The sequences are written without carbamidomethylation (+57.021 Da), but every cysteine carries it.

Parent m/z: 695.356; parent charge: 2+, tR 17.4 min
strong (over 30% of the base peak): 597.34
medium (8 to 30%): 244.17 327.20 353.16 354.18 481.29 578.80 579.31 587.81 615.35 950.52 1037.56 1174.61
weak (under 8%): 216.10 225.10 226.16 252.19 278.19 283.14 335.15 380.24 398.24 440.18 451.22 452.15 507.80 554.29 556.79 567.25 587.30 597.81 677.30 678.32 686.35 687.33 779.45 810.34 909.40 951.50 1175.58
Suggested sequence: SQHSGNAQVTQTK(+4)
Confidence: confident, 99%
Monoisotopic mass: 1388.6946 Da
Intensity explained: 34%
Backbone bonds with an ion: 8 of 12
Protein's organism: Homo sapiens
Measured neutral mass: 1388.697 Da
Order taken from the database: S1-Q2, G5-N6, A7-Q8, T12-K13
Marked peaks:
587.81,y11++
1037.56,y10
950.52,y9
578.80,y11-H2O++
353.16,b3
481.29,y4
1174.61,y11
335.15,b3-H2O
252.19,y2
686.35,p-H2O++
216.10,b2
909.40,b9
779.45,y7
810.34,b8
380.24,y3
440.18,b4

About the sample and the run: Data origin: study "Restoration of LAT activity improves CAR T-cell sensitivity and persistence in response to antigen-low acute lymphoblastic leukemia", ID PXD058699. Taxon: Homo sapiens. Conditions of this sample: strain: Jurkat (CD22BBz CAR clone) co-incubated with NALM6; material: cells; time: 15 min co-incubation; extract: phosphopeptides (TiO2 and Fe-NTA enrichment); fraction: high pH fraction 11. The proteins had been digested by trypsin. The fragmentation method was HCD, and the measurements were made on Q Exactive HF-X.